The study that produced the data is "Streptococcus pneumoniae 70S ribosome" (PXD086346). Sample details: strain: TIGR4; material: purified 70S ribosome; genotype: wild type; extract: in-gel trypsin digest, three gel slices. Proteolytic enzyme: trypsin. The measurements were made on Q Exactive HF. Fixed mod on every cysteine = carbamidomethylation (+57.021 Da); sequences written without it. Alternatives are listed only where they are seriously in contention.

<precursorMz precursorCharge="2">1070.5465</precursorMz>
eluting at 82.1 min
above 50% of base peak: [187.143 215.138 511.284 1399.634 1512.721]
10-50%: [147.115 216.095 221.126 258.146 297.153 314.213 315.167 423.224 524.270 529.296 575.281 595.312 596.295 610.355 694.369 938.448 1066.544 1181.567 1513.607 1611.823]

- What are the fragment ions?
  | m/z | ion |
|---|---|
| 215.138 | b2 |
| 187.143 | a2 |
| 1512.721 | y13 |
| 1399.634 | y12 |
| 511.284 | b5-H2O |
| 595.312 | y5 |
| 1181.567 | y10 |
| 529.296 | b5 |
| 423.224 | y3 |
| 1066.544 | y9 |
| 524.270 | y4 |
| 694.369 | y6 |
| 1611.823 | y14 |
| 297.153 | internal VNT-H2O |
| 610.355 | b6-H2O |
| 258.146 | y2-H2O |
| 315.167 | internal VNT |
| 314.213 | b3 |
| 938.448 | y8 |
| 147.115 | y1 |

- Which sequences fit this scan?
  TLVNTVLSMDKEDVATFEK [99%]

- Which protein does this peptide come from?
  PTS system mannose-specific EIIAB component (manL, A0A0H2UN99), residues 283 to 301.

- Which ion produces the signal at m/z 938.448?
  m/z 938.448 is y8: the last 8 residues (EDVATFEK), charge 1+.

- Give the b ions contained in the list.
  b2, b3 and b5.

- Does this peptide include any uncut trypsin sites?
  Yes: after K11 (1 in all).